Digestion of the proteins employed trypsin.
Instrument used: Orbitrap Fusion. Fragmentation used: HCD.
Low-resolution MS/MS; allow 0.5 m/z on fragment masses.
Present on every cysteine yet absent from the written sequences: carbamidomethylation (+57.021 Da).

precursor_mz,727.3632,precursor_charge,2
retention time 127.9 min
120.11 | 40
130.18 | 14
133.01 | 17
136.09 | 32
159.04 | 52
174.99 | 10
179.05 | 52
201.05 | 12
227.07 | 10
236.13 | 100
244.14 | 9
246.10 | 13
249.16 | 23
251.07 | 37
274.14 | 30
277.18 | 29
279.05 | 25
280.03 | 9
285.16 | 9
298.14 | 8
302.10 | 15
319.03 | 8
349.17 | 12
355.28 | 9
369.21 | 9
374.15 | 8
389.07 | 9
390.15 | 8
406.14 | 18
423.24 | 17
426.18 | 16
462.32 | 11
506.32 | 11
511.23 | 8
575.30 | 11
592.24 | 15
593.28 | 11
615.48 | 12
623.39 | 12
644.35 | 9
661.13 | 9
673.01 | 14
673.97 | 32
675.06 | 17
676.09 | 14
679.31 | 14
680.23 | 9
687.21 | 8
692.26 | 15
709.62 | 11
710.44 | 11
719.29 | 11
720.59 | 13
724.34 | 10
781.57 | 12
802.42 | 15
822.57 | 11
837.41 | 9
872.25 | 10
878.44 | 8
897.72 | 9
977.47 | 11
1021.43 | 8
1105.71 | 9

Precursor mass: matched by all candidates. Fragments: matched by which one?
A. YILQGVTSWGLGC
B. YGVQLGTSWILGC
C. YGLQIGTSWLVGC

Final answer: A, YILQGVTSWGLGC.

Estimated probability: 0.99
Annotation:
  236.13 y2
  179.05 y1
  159.04 immonium W
  277.18 b2
  249.16 a2
  406.14 y4
  592.24 y5
  679.31 y6
  349.17 y3
  575.30 b5
  1105.71 b10